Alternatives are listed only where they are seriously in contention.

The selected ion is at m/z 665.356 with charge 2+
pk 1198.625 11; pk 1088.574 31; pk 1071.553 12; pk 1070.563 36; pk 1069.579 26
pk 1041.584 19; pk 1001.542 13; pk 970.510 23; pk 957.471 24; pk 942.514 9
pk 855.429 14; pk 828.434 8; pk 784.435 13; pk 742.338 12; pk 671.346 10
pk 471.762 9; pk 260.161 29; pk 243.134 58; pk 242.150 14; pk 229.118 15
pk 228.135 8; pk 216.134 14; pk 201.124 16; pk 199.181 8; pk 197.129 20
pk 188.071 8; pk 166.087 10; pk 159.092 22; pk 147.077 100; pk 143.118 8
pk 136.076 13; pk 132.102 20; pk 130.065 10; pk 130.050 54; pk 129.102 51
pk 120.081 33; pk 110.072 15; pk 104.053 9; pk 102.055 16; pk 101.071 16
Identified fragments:
y1 +Q	147.077
y2 +L	260.161
b2 +SK	216.134
b7	828.434
b8 +E	957.471
b9 +L	1070.563
y1-NH3	130.050
y2-H2O	242.150
y2-NH3	243.134
internal IS	201.124
internal PISWEE	742.338
imm. Q	101.071
imm. E	102.055
imm. W	159.092
Candidates, best first:
#1 SKPISWEELLQ (confident, 98%)
Modified residues: none; Formula: C61H96N14O19; Explained intensity: 50%; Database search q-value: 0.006; Source protein: Striatin-interacting protein 1 (STRIP1, Q5VSL9); Position in protein: 827-837; Precursor neutral mass: 1328.697 Da; Stretches of unproven order: S1-K2, P3-E7

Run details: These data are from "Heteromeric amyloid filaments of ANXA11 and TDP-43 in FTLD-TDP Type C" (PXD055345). Biological source: Homo sapiens. Conditions of this sample: material: prefrontal cortex, sarkosyl-insoluble filament extract; clinical group: FTLD-TDP type C; extract: sarkosyl-insoluble, chymotrypsin digest; fraction: 3. Enzymatic digestion was performed using chymotrypsin. Tandem mass spectra were obtained on Q Exactive Plus by means of HCD fragmentation.